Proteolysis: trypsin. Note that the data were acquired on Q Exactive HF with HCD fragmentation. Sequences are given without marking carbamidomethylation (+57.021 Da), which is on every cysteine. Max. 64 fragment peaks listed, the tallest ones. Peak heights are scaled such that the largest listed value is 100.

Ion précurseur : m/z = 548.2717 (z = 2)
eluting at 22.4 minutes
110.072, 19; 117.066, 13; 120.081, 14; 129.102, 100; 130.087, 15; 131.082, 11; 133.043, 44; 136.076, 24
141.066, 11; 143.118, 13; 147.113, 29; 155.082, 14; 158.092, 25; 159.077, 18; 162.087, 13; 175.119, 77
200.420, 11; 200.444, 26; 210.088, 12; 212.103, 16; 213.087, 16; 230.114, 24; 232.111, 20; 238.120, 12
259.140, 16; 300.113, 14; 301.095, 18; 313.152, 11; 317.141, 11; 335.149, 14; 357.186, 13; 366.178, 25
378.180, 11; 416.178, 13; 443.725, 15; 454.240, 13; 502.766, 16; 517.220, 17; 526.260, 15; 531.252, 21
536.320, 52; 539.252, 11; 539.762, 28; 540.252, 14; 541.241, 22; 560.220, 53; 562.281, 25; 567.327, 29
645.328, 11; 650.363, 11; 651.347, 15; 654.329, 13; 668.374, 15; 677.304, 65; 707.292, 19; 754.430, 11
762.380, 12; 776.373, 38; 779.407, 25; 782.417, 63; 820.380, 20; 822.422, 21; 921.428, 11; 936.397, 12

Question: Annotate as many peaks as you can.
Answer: 175.119 y1 +R | 536.320 y4 +FLT | 651.347 y5 +D | 779.407 y6 +Q | 317.141 b2 +CR | 560.220 b4 +QD | 707.292 b5 +F | 820.380 b6 +L | 921.428 b7 +T | 158.092 y1-NH3 | 259.140 y2-NH3 | 762.380 y6-NH3 | 300.113 b2-NH3 | 133.043 a1 | 539.762 precursor-NH3 2+ | 120.081 immonium F

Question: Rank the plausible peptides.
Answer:
* CRQDFLTR (confident)

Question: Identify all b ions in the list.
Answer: b2, b4, b5, b6 and b7.

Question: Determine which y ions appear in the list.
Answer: y1, y4, y5 and y6.

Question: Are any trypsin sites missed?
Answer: The missed-cleavage count is 1, with no cut after R2.